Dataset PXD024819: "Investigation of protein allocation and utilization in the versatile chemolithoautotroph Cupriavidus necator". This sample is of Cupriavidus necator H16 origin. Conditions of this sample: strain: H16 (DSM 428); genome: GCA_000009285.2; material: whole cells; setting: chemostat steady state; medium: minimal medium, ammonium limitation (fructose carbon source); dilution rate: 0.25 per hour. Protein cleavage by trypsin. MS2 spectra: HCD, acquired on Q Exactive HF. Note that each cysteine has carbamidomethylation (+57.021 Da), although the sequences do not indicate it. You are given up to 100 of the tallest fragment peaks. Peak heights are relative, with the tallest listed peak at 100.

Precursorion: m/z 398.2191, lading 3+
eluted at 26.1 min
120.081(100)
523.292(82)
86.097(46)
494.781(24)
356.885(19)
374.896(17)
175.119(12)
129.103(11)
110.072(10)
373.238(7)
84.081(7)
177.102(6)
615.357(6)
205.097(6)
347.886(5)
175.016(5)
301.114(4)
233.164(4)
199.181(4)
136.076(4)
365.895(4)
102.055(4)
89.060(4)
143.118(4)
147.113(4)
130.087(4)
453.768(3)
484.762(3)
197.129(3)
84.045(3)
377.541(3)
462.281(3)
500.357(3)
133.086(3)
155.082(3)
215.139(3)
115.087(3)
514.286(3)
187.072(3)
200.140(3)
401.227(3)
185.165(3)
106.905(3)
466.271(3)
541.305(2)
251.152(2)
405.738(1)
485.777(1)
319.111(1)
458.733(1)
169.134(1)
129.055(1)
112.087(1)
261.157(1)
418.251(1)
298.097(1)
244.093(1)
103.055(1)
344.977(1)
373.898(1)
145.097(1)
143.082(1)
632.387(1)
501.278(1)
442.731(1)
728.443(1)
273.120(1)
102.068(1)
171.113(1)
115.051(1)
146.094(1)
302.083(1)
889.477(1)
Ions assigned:
  84.045 imm. E-H2O
  86.097 imm. L/I
  102.055 imm. E
  112.087 imm. R-NH3
  115.051 int(GG)
  120.081 imm. F
  175.119 y1
  177.102 a2
  187.072 int(GE)
  197.129 int(IT-H2O)
  205.097 b2
  215.139 int(IT)
  244.093 int(GGE)
  301.114 int(GGGE)
  373.238 y6++
  401.227 y3-NH3
  418.251 y3
  466.271 y8++
  485.777 y9-H2O++
  494.781 y9++
  514.286 y10-H2O++
  523.292 y10++
  615.357 y5-NH3
  632.387 y5
  728.443 y6-NH3
Peptide candidates: {"FGGGEITISRR": "99%"}
Molecular formula: C51H85N17O16; Calculated monoisotopic mass: 1191.6360 Da; Precursor mass error: -0.5 ppm; Backbone bonds with an ion: 7 of 10; Observed mass: 1191.635 Da; Order taken from the database: G4-E5, T7-I8, S9-R10